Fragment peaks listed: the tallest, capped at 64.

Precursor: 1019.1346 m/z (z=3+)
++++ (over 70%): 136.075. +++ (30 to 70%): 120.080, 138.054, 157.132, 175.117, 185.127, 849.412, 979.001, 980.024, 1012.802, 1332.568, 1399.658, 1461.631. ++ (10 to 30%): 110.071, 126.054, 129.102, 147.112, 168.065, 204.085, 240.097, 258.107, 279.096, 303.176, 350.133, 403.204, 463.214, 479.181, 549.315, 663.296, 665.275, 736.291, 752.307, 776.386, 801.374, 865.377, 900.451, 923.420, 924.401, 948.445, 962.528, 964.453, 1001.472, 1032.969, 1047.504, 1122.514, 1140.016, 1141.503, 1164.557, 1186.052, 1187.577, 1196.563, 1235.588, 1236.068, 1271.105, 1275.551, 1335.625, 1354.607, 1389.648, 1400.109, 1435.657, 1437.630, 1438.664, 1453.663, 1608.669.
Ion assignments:
imm(H): 110.071
imm(Y): 136.075
a(2): 157.132
y(1): 175.117
b(2): 185.127
internal YDA: 350.133
y(3): 403.204
b(4): 463.214
b(6): 663.296
y(5): 665.275
y(6): 752.307
b(7): 776.386
b(14)^2: 801.374
y(7): 865.377
y(8)-CH4SO: 900.451
y(8): 964.453
p-H2O^3: 1012.802
b(10): 1122.514
y(20)^2: 1140.016
y(21)-CH4SO^2: 1164.557
y(21)-H2O^2: 1187.577
y(21)^2: 1196.563
y(13)-CH4SO: 1389.648
y(25)^2: 1435.657
y(13): 1453.663
Proposed peptides:
1. ALYDAELSQMQTHISDTSVVLSM[Oxidation]DNNR with an M+1 precursor | about even
2. ALYDAELSQMQ[Deamidated]THISDTSVVLSM[Oxidation]DNNR | less likely
Precursor neutral mass: 3054.382 Da (M+1 peak)

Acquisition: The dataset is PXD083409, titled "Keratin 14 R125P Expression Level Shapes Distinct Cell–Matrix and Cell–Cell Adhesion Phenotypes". Species of origin: Homo sapiens. The sample: material: integrin adhesion complexes from keratinocytes; time: 72 h culture; extract: DTBP-crosslinked integrin adhesion complex isolation, in-gel trypsin digestion. The proteins were cleaved with trypsin. The mass spectrometer was Q Exactive HF.